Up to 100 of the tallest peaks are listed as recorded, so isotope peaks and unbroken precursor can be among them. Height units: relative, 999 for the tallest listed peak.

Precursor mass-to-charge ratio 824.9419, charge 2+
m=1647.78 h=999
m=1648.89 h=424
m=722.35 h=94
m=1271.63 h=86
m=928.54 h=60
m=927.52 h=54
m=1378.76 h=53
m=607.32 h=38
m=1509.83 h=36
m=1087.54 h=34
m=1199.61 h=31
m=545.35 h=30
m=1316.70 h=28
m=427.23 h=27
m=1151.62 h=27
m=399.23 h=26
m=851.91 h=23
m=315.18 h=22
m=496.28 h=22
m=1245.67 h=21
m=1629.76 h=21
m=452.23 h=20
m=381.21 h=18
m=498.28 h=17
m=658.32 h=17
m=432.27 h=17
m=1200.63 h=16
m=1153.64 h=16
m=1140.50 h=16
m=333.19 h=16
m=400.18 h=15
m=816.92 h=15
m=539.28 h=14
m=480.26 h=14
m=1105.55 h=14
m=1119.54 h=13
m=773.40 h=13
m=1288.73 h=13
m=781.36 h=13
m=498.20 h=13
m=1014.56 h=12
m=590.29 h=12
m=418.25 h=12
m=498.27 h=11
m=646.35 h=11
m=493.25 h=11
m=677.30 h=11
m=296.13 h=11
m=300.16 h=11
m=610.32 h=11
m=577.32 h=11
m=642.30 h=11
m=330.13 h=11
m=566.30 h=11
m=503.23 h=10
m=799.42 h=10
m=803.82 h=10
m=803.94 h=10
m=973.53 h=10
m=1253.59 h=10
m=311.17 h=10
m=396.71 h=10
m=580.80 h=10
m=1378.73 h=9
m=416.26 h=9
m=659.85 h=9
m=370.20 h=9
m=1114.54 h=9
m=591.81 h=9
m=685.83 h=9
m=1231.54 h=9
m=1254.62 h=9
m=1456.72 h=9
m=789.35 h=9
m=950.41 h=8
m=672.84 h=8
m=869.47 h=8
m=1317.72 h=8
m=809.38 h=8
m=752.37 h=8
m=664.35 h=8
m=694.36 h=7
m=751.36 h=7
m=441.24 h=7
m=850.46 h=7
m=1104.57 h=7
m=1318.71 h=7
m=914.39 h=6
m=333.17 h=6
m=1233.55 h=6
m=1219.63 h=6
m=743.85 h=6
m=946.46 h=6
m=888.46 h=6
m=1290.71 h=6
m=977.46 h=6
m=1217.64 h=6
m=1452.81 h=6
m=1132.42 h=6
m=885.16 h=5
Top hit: AAGAGVAHSPPSTLVWK
Conf.: highly likely
Precursor error: -2.5 ppm
Intensity explained: 15%
Source protein: Lamin-B2 (LMNB2, Q03252)
Location: 533-549
Organism: Homo sapiens
Neutral mass: 1647.869 Da
Peptide ends: one end was not made by the enzyme
Ions assigned: 333.19: y2+, 545.35: y4+, 927.52: y8+, 1014.56: y9+, 1151.62: y10+, 1378.76: y13+, 427.23: b6+, 498.27: b7+, 722.35: b9+, 1217.64: b14+, 1316.70: b15+, 480.26: b7-H2O+, 493.25: b12-H2O++, 1199.61: b14-H2O+, 399.23: a6+, 694.36: a9+

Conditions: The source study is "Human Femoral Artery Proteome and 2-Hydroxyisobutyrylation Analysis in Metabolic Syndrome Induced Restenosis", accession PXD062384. The sample under study is from Homo sapiens. Enzymatic digestion was performed using trypsin. Note that the instrument was timsTOF Pro. Fragments with a clear isotope pattern were recalculated as singly charged ions.